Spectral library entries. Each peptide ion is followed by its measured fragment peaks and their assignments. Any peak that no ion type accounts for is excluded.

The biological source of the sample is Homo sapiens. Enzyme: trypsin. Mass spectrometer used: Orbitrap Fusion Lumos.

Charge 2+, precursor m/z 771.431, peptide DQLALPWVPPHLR
175.119	16	y_1
244.093	46	b_2
357.178	41	b_3
428.216	18	b_4
619.369	38	y_5
1001.572	100	y_8
1114.655	17	y_9
Probability: 99%

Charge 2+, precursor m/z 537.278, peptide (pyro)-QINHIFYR
110.070	24	imm. H
120.080	13	imm. F
136.075	100	imm. Y
158.091	8	y_1-NH3
175.118	22	y_1
197.127	8	a_2
207.112	14	b_2-H2O
283.143	7	int(FY-CO)
311.137	4	int(FY)
321.156	6	b_3-H2O
338.181	11	y_2
368.199	12	y_5++
459.196	4	b_4-NH3
476.223	28	b_4
485.249	49	y_3
528.767	21	parent-NH3++
561.315	8	a_5
589.305	9	b_5
598.334	39	y_4
735.388	12	y_5
849.434	5	y_6
Probability: 99%

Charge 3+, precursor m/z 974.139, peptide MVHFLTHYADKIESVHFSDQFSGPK
203.121	21	a_2
244.165	26	y_2
301.186	21	y_3
316.152	17	int(ESV)
350.164	22	b_3-H2O
368.175	89	b_3
388.218	19	y_4
515.246	39	b_4
575.263	32	y_10++
628.328	21	b_5
663.342	28	y_6
711.370	19	b_6-H2O
853.427	16	y_15++
865.403	65	y_8
897.436	32	y_23+++
946.451	25	y_17++
968.464	18	parent-NH3+++
1012.473	100	y_9
1096.516	31	y_19++
1147.048	27	y_20++
1149.531	86	y_10
1203.586	31	y_21++
1215.559	17	b_10
1277.123	28	y_22++
1335.641	28	y_12
1464.683	34	y_13
Probability: 99%

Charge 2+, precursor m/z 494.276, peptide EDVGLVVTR
102.055	6	a_1
143.117	5	int(GL-CO)
171.112	5	int(GL)
175.118	13	y_1
201.123	7	int(VT)
217.082	8	a_2
227.066	20	b_2-H2O
245.076	37	b_2
259.141	5	y_2-NH3
270.181	6	int(VGL)
276.164	16	y_2
326.134	13	b_3-H2O
375.235	44	y_3
383.156	27	b_4-H2O
474.303	77	y_4
496.241	6	b_5-H2O
587.387	21	y_5
644.408	100	y_6
743.476	27	y_7
858.500	6	y_8
Probability: 99%

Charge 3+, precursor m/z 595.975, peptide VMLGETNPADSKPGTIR
171.112	6	int(LG)
175.071	13	int(DS-CO)
175.119	9	y_1
187.071	7	int(GE)
203.066	34	int(DS)
203.121	100	a_2
216.098	10	int(TN)
231.116	39	b_2
284.124	8	int(PAD)
288.119	7	int(GET)
300.156	7	int(LGE)
499.250	9	int(PADSK)
521.288	46	y_10++
543.325	78	y_5
578.309	10	y_11++
628.833	16	y_12++
662.314	9	b_13-NH3++
671.420	11	y_6
693.353	7	y_13++
721.865	46	y_14++
758.450	30	y_7
769.897	10	y_15-NH3++
778.405	41	y_15++
843.927	6	y_16++
873.475	21	y_8
944.513	15	y_9
1041.565	85	y_10
1155.602	9	y_11
Probability: 99%

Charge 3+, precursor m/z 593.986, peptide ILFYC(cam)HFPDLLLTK
147.113	16	y_1
199.180	100	a_2
227.175	34	b_2
230.151	8	y_2-H2O
248.160	36	y_2
261.159	9	int(LF)
283.145	14	int(FY-CO)
311.139	10	int(FY)
361.244	23	y_3
445.168	8	int(C(cam)HF)
461.161	7	int(YC(cam)H)
587.419	13	y_5
608.227	10	int(FYC(cam)H)
622.327	11	y_10++
622.827	15	y_10++ 13C
703.859	25	y_11++
777.391	24	y_12++
777.892	33	y_12++ 13C
799.489	51	y_7
833.930	15	y_13++
946.565	27	y_8
1083.621	21	y_9
1193.560	13	b_9
1243.668	9	y_10
1306.636	13	b_10
Probability: 99%